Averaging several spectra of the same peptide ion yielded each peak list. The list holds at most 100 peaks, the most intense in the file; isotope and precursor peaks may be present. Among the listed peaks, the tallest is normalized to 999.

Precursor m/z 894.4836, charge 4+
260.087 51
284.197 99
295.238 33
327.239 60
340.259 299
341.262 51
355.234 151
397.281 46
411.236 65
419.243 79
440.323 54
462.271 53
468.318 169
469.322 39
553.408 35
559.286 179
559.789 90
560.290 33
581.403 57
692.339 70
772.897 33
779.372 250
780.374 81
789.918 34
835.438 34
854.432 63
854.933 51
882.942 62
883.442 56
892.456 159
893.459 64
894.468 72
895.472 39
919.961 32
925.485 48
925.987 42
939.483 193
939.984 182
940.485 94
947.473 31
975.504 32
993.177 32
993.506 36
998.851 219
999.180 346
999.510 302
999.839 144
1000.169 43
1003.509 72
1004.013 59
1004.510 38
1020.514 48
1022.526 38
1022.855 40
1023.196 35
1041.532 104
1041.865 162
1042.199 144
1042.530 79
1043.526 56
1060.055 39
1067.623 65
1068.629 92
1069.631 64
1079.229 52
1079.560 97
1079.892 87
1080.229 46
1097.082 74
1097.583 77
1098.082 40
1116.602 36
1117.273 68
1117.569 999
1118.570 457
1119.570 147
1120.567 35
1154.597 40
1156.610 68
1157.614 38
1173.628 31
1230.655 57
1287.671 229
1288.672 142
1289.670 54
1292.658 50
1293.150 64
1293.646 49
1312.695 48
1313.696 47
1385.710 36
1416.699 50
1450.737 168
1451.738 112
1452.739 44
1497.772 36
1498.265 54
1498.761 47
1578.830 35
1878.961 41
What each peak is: 419.243 [y3], 692.339 [y6], 779.372 [y7], 892.456 [y8], 1020.514 [y9], 1117.569 [y10], 559.286 [y10^2], 1230.655 [y11], 1287.671 [y12], 1450.737 [y13], 1578.830 [y14], 789.918 [y14^2], 854.432 [y15^2], 919.961 [y16^2], 1292.658 [y23^2], 1497.772 [y28^2], 998.851 [y28^3], 1022.526 [y29^3], 1041.532 [y30^3], 1079.229 [y31^3], 340.259 [b3], 581.403 [b6], 553.408 [a6], 284.197 [int LLG], 355.234 [int LLGA], 397.281 [int ILLG], 411.236 [int PGAGK], 462.271 [int KYGI], 341.262 [b3 iso1], 559.789 [y10^2 iso1], 560.290 [y10^2 iso2], 780.374 [y7 iso1], 854.933 [y15^2 iso1], 893.459 [y8 iso1], 894.468 [y8 iso2], 895.472 [y8 iso3], 999.180 [y28^3 iso1], 999.510 [y28^3 iso2], 999.839 [y28^3 iso3], 1022.855 [y29^3 iso1], 1023.196 [y29^3 iso2], 1041.865 [y30^3 iso1], 1042.199 [y30^3 iso2], 1042.530 [y30^3 iso3], 1079.560 [y31^3 iso1], 1079.892 [y31^3 iso2], 1080.229 [y31^3 iso3], 1118.570 [y10 iso1], 1119.570 [y10 iso2], 1120.567 [y10 iso3], 1288.672 [y12 iso1], 1289.670 [y12 iso2], 1293.150 [y23^2 iso1], 1293.646 [y23^2 iso2], 1451.738 [y13 iso1], 1452.739 [y13 iso2], 1498.265 [y28^2 iso1], 1498.761 [y28^2 iso2]
Rank 1: IILLGAPGAGKGTQAQFIMEKYGIPQISTGDMLR
Probability: 0.99
Calculated mass: 3573.9051 Da
Cleavages seen: 17 of 33
From protein: Adenylate kinase (adk, P69441)
Location: 3-36
Species: Escherichia coli
Stretches of unproven order: P7-K11, G12-I18, T29-D31, M32-R34

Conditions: The sample analysed here came from Escherichia coli. The data were collected using HCD fragmentation.